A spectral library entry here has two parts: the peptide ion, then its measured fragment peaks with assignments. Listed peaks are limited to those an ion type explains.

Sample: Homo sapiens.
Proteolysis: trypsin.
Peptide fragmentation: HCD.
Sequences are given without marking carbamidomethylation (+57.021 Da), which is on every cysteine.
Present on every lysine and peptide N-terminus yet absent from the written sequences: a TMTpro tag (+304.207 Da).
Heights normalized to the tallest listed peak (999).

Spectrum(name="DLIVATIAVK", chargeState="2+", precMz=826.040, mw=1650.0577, x=np.array([646.412,420.244,451.322,533.327,745.480,621.428,817.521,816.517,550.391,917.565,899.554,906.597,835.560,305.216,618.416,1101.686,734.511,1005.664,505.333,1012.637]), abundance=np.array([999,833,807,792,597,532,461,415,369,274,254,222,208,206,190,163,158,134,127,127]), label=["b3","b1","y1","b2","b4","y3","precursor-17^2","b5","y2","b6","b6-18","y6","y5","whole tag","a3","b8","y4","y7","a2","b7-18"])
Match probability: 0.99

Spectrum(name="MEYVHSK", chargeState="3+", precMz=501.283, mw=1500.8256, x=np.array([110.071,136.075,538.353,565.299,451.321,728.361,305.215,827.433,675.412,436.256,700.364,329.204,520.343]), abundance=np.array([999,273,254,236,236,191,135,87,81,73,72,50,47]), label=["H immonium","Y immonium","y2","b2","y1","b3","whole tag","b4","y3","b1","a3","y3-18^2","y2-18"])
Match probability: 0.98